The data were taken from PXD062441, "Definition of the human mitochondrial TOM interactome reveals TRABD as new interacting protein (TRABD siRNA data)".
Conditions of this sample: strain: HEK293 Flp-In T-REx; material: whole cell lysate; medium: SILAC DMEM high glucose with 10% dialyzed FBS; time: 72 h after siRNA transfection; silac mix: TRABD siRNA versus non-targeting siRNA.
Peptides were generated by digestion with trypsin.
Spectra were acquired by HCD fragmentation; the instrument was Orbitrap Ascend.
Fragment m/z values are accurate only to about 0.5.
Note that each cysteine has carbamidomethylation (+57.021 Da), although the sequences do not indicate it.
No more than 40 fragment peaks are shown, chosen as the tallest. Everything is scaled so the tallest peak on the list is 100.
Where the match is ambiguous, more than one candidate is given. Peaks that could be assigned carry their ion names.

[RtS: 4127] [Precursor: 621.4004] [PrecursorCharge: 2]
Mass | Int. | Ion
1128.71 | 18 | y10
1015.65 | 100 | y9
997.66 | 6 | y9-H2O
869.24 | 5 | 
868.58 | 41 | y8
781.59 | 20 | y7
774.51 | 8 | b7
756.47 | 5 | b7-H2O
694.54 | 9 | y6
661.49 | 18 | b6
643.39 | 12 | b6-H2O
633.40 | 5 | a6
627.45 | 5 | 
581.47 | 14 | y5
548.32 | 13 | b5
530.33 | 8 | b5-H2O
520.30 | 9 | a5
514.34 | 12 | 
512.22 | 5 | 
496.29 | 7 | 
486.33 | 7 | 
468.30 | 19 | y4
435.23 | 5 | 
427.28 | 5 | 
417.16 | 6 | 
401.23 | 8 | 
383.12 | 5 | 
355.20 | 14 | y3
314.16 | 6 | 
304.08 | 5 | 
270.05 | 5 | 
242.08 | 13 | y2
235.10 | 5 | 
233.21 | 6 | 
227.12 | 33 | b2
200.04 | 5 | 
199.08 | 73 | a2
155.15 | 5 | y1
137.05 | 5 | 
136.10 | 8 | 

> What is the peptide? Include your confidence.
ILFSSLILISK(+8.01) - almost certain

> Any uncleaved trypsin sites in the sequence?
It has none.

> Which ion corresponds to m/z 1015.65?
Peak m/z 1015.65 -> y9: the last 9 residues (FSSLILISK), charge 1+.

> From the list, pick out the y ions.
y1, y2, y3, y4, y5, y6, y7, y8, y9 and y10.